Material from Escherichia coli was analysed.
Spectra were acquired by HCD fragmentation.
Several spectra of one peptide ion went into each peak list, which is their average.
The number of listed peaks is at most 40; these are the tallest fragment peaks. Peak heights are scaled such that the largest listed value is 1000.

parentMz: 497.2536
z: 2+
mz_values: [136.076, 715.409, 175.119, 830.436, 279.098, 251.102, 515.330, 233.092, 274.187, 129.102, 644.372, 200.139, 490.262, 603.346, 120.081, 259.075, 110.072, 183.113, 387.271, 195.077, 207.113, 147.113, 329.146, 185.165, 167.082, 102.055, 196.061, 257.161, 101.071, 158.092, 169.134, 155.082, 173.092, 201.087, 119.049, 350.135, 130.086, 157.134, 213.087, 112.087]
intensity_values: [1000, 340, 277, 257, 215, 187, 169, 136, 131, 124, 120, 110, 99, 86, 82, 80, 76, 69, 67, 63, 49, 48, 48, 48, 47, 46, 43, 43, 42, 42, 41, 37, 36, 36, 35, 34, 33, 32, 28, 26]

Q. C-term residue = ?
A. Arginine [R].

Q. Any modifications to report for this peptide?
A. The answer is no.

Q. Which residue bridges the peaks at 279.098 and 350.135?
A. The difference is 71.037, which corresponds to alanine (A), residue mass 71.037.

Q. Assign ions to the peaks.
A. imm Q at 101.071, imm E at 102.055, imm R-NH3 at 112.087, imm Y at 136.076, y1-NH3 at 158.092, internal AE-CO at 173.092, y1 at 175.119, internal AE at 201.087, a2 at 251.102, y2-NH3 at 257.161, y2 at 274.187, b2 at 279.098, internal AEQ at 329.146, b3 at 350.135, y3 at 387.271, y4 at 515.330, y5 at 644.372, y6 at 715.409, y7 at 830.436

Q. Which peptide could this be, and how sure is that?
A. {"YDAEQIVR": "secure, 99%"}

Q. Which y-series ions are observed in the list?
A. y1, y2, y3, y4, y5, y6 and y7.

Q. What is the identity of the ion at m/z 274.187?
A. At m/z 274.187: y2, corresponding to the last 2 residues (VR), charge 1+.

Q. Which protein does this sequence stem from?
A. Enterobactin synthase component F (entF, P11454), residues 326 to 333.

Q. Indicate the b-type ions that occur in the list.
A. b2 and b3.